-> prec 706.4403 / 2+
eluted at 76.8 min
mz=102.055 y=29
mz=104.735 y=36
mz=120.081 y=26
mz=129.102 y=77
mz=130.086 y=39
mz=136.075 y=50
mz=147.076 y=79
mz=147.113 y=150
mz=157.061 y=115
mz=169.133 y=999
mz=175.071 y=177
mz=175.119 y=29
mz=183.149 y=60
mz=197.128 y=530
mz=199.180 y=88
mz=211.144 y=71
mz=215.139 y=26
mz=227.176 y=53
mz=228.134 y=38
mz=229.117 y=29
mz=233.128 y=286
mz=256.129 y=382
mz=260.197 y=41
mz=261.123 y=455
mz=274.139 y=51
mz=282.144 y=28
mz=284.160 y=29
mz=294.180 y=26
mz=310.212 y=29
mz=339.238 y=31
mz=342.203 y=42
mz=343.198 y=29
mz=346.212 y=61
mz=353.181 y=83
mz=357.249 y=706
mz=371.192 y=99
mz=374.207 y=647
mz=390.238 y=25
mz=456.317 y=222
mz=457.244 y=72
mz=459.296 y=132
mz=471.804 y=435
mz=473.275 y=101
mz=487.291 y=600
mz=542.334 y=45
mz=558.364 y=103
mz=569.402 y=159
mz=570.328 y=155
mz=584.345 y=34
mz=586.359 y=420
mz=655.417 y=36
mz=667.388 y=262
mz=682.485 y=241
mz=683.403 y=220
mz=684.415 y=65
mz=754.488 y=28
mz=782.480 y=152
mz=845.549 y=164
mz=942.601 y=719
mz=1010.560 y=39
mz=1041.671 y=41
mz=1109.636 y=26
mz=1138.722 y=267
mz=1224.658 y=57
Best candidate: SSVPVPYIIVPLK (probable, 90%)
Mods: none
Calculated mass: 1410.8486 Da
Precursor mass error: +12.3 ppm
Bond coverage: 11 of 12
Precursor neutral mass: 1410.866 Da
Assignments: {"y1": 147.113, "y2": 260.197, "y3": 357.249, "y4": 456.317, "y5": 569.402, "y6": 682.485, "y7": 845.549, "y8": 942.601, "y8++": 471.804, "y9": 1041.671, "y10": 1138.722, "b2": 175.071, "b3": 274.139, "b4": 371.192, "y1-H2O": 129.102, "y1-NH3": 130.086, "y3-H2O": 339.238, "b2-H2O": 157.061, "b3-H2O": 256.129, "b4-H2O": 353.181, "a2": 147.076, "a4": 343.198, "internal VP-CO": 169.133, "internal PL-CO": 183.149, "internal VP": 197.128, "internal II-CO": 199.180, "internal PL": 211.144, "internal II": 227.176, "internal PY-CO": 233.128, "internal PY": 261.123, "internal SVP": 284.160, "internal PVP": 294.180, "internal IVP": 310.212, "internal PYI": 374.207, "internal YII": 390.238, "internal PVPY": 457.244, "internal VPYI": 473.275, "internal PYII": 487.291, "internal PVPYI": 570.328, "internal PYIIV": 586.359, "imm(Y)": 136.075}

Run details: organism=Sus scrofa domesticus. The sample: strain: primary endometrial cells; material: extracellular vesicles from cell culture medium; medium: DMEM without fetal bovine serum. The protease used was trypsin. What were the spectra measured on? Q Exactive.